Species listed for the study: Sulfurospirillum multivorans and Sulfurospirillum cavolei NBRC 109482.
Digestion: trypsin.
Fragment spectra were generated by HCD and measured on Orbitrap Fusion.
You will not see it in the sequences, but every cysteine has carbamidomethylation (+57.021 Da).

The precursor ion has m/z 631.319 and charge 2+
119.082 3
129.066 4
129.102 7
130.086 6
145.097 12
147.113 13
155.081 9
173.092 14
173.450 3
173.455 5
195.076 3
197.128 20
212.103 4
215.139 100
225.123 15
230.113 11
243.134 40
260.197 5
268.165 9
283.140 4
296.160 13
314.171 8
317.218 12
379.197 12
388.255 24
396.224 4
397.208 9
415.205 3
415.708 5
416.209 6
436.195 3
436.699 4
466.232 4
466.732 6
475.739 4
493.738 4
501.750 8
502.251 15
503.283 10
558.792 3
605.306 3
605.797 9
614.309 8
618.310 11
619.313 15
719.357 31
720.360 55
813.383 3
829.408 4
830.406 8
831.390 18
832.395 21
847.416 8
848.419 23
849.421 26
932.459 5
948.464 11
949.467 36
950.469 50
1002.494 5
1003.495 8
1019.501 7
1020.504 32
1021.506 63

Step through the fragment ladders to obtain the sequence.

Neutral mass 1260.623 Da (precursor m/z 631.319, 2+).

y series, C-terminal residue first, counted from water plus a proton (19.018):
y1 147.113: +128.095 = K
y2 260.197: +113.084 = L/I
y3 317.218: +57.021 = G
y4 388.255: +71.037 = A
y5 503.283: +115.028 = D
y6 618.310: +115.027 = D
y7 719.357: +101.047 = T
y8 847.416: +128.059 = Q
y9 948.464: +101.048 = T
y10 1019.501: +71.037 = A
Last y ion to MH+: 242.13 = maybe E + L/I, or K + N; order not shown

b ladder (N-terminus first), start = proton (1.007):
b2 243.134: +242.127 = maybe E + L/I, or K + N; order not shown
b3 314.171: +71.037 = A

So far the sequence reads (242.127 Da)ATQTDDAGLK, with masses in place of the unread parts. I and L are not distinguished.

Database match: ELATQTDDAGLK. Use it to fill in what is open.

242.127 Da is EL, whose residues add up to 242.127.
The whole peptide comes to 1260.620 Da, against 1260.623 measured.

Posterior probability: 99%
Ion assignments:
  129.102 y1-18
  130.086 y1-17
  147.113 y1
  215.139 a2
  225.123 b2-18
  243.134 b2
  260.197 y2
  296.160 b3-18
  314.171 b3
  317.218 y3
  388.255 y4
  397.208 b4-18
  415.205 y8-18^2
  503.283 y5
  618.310 y6
  719.357 y7
  829.408 y8-18
  847.416 y8
  948.464 y9
  1019.501 y10